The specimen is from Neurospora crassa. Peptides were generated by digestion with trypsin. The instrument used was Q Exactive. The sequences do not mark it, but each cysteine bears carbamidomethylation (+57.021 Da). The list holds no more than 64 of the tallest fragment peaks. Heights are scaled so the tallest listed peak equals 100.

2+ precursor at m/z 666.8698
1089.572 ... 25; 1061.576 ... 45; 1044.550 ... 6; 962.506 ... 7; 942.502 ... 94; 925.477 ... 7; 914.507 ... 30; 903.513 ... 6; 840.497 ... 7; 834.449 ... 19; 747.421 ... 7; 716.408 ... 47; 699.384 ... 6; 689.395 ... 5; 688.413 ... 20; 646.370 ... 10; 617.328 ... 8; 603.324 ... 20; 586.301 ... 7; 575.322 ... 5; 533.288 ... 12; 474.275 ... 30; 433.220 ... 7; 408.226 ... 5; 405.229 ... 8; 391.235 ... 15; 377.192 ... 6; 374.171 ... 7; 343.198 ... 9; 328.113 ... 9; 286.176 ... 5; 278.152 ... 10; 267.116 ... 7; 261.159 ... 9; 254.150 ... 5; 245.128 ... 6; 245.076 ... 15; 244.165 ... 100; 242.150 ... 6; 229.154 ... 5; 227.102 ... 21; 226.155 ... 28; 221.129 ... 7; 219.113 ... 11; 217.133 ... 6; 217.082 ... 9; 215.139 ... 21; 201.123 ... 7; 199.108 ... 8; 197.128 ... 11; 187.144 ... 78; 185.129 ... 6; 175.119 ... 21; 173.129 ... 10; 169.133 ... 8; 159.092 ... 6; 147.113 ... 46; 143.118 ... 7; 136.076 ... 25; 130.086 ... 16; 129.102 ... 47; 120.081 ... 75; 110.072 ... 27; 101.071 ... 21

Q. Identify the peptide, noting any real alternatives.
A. RFEVALPEFPK
Chance of being right: 0.99

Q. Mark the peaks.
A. 147.113 [y1], 244.165 [y2], 391.235 [y3], 617.328 [y5], 433.220 [b3], 603.324 [b5], 716.408 [b6], 942.502 [b8], 1089.572 [b9], 129.102 [y1-H2O], 130.086 [y1-NH3], 226.155 [y2-H2O], 586.301 [b5-NH3], 699.384 [b6-NH3], 925.477 [b8-NH3], 688.413 [a6], 914.507 [a8], 1061.576 [a9], 185.129 [AL internal], 199.108 [PE-CO internal], 217.133 [FP-CO internal], 227.102 [PE internal], 245.128 [FP internal], 374.171 [PEF internal], 120.081 [imm. F]

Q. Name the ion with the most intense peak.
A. Ion y2 is the peak at m/z 244.165: the last 2 residues (PK), charge 1+.

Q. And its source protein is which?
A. ATP-dependent RNA helicase SUB2 (NCU09076, Q7RW10), residues 413 to 423.

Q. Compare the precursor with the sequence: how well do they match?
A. With a calculated m/z of 666.8692, the error comes to +1.0 ppm.

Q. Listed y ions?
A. y1, y2, y3 and y5.